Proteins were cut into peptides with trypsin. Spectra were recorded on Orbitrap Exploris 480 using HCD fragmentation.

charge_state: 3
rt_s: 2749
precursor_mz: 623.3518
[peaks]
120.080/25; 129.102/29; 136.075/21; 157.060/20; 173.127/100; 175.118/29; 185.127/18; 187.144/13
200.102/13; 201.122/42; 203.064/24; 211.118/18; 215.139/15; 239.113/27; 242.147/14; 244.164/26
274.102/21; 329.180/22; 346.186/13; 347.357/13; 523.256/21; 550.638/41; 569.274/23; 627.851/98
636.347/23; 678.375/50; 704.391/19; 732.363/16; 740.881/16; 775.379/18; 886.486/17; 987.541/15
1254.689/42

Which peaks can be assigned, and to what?
136.075 Imm-Y, 173.127 a2+, 175.118 y1+, 185.127 AL internal, 187.144 LT-CO internal, 200.102 QA internal, 201.122 b2+, 211.118 TH-CO internal, 215.139 LT internal, 239.113 TH internal, 242.147 LQ internal, 329.180 b3+, 523.256 y4+, 627.851 y11++, 636.347 y5+, 678.375 y12++, 886.486 y7+, 987.541 y8+, 1254.689 y11+

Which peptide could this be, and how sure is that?
SLQALTPGLTHLLGYQR
Probability correct: 0.99
Not ruled out: none

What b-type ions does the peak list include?
b2 and b3.

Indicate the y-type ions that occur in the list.
y1, y4, y5, y7, y8, y11 and y12.

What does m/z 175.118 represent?
mz=175.118; ion=y1+; description=the last residue (R), charge 1+